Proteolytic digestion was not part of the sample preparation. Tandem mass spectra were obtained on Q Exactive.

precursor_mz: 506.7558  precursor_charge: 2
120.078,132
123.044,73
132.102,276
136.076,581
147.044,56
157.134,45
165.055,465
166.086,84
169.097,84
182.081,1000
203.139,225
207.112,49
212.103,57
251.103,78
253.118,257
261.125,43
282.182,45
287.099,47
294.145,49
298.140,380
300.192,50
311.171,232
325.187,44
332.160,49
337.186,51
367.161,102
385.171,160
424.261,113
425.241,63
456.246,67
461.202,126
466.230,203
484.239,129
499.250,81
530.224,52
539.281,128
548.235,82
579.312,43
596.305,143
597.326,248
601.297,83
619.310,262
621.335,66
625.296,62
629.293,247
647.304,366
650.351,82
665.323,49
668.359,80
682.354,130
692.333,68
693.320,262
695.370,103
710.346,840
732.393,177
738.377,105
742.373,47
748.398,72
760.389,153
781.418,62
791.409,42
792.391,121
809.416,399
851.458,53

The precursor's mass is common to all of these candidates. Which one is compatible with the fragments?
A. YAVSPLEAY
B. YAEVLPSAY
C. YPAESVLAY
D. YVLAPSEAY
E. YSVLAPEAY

C; YPAESVLAY.

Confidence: very strong, 99%
Fragment annotation: 182.081 (y1), 253.118 (y2), 261.125 (b2), 332.160 (b3), 461.202 (b4), 548.235 (b5), 647.304 (b6), 760.389 (b7), 530.224 (b5-18), 629.293 (b6-18), 742.373 (b7-18), 619.310 (a6), 732.393 (a7), 282.182 (int(SVL-18)), 298.140 (int(PAE)), 300.192 (int(SVL)), 385.171 (int(PAES)), 484.239 (int(PAESV)), 597.326 (int(PAESVL)), 136.076 (imm. Y)